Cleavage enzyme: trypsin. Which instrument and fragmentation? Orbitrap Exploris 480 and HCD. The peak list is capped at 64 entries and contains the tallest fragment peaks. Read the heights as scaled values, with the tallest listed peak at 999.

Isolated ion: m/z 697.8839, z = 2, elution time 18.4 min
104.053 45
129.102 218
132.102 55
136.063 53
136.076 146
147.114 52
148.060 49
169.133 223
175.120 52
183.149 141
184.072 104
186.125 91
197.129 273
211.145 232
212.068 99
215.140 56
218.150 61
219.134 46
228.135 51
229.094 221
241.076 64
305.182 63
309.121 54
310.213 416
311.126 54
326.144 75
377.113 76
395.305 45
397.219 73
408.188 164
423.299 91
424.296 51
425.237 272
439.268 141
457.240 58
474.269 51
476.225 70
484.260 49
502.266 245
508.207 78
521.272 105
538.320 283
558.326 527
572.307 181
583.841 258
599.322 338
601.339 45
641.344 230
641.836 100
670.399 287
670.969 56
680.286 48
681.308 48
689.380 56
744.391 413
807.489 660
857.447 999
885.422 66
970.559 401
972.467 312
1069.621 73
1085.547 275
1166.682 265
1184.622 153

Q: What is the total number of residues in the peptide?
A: 13 residues long.

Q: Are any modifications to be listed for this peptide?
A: No reportable modification.

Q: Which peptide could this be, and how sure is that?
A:
1. LPVLDPSTPQEAK [99%]

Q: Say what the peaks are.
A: 147.114 y1, 218.150 y2, 572.307 y5, 857.447 y8, 972.467 y9, 1085.547 y10, 1184.622 y11, 641.344 y12²⁺, 211.145 b2, 310.213 b3, 423.299 b4, 538.320 b5, 129.102 y1-H2O, 457.240 y4-H2O, 183.149 a2, 395.305 a4

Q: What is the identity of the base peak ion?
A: Identity of m/z 857.447: y8 - the last 8 residues (PSTPQEAK), charge 1+.

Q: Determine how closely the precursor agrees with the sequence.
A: Error in ppm: +5.7 (calculated m/z 697.8799).